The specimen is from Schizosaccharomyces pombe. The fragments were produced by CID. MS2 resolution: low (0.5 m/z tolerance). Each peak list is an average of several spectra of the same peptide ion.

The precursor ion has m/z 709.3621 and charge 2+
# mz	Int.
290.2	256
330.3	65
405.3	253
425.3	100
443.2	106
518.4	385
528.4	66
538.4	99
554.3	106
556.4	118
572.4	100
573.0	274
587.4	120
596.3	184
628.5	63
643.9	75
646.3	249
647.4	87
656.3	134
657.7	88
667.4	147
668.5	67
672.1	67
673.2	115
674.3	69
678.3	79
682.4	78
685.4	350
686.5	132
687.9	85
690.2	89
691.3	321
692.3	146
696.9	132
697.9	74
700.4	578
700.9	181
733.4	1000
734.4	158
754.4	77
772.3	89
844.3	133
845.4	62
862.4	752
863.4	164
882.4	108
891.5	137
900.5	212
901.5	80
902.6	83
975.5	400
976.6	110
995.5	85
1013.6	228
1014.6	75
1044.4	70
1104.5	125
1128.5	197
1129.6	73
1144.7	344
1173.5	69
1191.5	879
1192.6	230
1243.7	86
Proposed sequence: LISELESQLDDR [99%]
Molecular formula: C59H100N16O24
Matched intensity: 72%
Source protein: Uncharacterized protein C3B8.8 (SPBC3B8.08, O59716)
Position in protein: 109-120
Order not fixed by the main ion series: none
Assigned peaks:
ion	m/z
y2	290.2
y3	405.3
b4-H2O	425.3
b4	443.2
y4	518.4
a5	528.4
b5-H2O	538.4
b5	556.4
y10^2	596.3
y11-H2O^2	643.9
y5	646.3
y5 M+1	647.4
b6-H2O	667.4
b6-H2O M+1	668.5
b6	685.4
b6 M+1	686.5
parent-H2O^2	700.4
y6	733.4
y6 M+1	734.4
b7-H2O	754.4
b7	772.3
y7	862.4
y7 M+1	863.4
b8-H2O	882.4
b8	900.5
b8 M+1	901.5
y8	975.5
y8 M+1	976.6
b9-H2O	995.5
b9	1013.6
b9 M+1	1014.6
y9	1104.5
b10	1128.5
b10 M+1	1129.6
y10-H2O	1173.5
y10	1191.5
y10 M+1	1192.6
b11	1243.7